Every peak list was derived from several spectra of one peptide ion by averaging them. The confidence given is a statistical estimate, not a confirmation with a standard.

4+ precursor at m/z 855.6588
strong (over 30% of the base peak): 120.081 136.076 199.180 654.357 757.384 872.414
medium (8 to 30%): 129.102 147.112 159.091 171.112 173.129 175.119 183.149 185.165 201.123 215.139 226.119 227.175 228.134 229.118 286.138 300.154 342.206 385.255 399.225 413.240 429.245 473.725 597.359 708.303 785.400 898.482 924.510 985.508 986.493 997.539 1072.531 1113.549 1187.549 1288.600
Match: ILDAVPAGHDFTPLM(+15.99)TC(+57.02)YLTDSLDPNELER (0.90)
PTMs: oxidation on M15 and carbamidomethylation on C17
Elemental formula: C149H231N37O51S2
Monoisotopic mass: 3418.6061 Da
Share of listed intensity explained: 66%
Taxon: Escherichia coli
Explained peaks: 120.08 immonium F | 136.08 immonium Y | 171.11 AV internal | 173.13 SL-CO internal | 175.12 y1 | 199.18 a2 | 201.12 SL internal | 215.14 LT internal | 226.12 PAG internal | 227.18 b2 | 229.12 LD internal | 286.14 DAV internal | 300.15 LDA internal | 342.21 b3 | 399.23 LDAV internal | 413.24 b4 | 757.38 y6 | 872.41 y7 | 985.51 y8 | 1072.53 y9 | 1187.55 y10 | 1288.60 y11

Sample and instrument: The analysed material came from Escherichia coli. Fragmented using HCD.